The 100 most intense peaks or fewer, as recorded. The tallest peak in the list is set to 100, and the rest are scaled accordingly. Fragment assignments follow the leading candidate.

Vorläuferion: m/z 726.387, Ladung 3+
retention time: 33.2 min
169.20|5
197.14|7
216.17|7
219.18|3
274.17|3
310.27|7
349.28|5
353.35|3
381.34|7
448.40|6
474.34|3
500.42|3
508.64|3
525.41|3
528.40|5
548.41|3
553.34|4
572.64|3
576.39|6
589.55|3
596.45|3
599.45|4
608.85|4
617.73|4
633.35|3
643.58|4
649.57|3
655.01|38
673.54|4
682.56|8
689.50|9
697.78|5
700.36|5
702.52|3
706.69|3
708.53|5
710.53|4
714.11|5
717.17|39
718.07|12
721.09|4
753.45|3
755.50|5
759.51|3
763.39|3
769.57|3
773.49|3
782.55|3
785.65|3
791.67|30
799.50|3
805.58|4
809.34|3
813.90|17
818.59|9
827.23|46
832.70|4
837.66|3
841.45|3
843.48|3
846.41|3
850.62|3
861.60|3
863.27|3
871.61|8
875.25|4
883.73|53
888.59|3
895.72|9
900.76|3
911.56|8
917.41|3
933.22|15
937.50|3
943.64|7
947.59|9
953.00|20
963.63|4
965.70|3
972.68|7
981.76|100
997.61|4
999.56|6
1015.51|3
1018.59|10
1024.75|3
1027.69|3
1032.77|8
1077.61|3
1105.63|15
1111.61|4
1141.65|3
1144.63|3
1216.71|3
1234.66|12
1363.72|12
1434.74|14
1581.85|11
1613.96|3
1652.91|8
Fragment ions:
349.28	y3
448.40	y4
576.39	y5
689.50	y6
818.59	y7
947.59	y8
474.34	y8++
1018.59	y9
1105.63	y10
553.34	y10++
1234.66	y11
1363.72	y12
682.56	y12++
1434.74	y13
1581.85	y14
791.67	y14++
1652.91	y15
827.23	y15++
883.73	y16++
933.22	y17++
981.76	y18++
655.01	y18+++
216.17	b2
525.41	b5
596.45	b6
943.64	b9
1216.71	y11-H2O
1141.65	b11-H2O
ID: SKPVIAFAEESAEELKVSSR (confident)
Modified residues: none; Molecular formula: C95H157N25O33; Theoretical neutral mass: 2176.1376 Da; Measured neutral mass: 2176.139 Da; Order not fixed by the main ion series: S1-K2, S18-R20

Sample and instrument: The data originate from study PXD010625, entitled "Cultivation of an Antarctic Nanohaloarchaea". The enzyme used for digestion was trypsin. Instrument = Orbitrap Fusion Lumos. Fragments were measured at unit resolution, so match them within 0.5 m/z.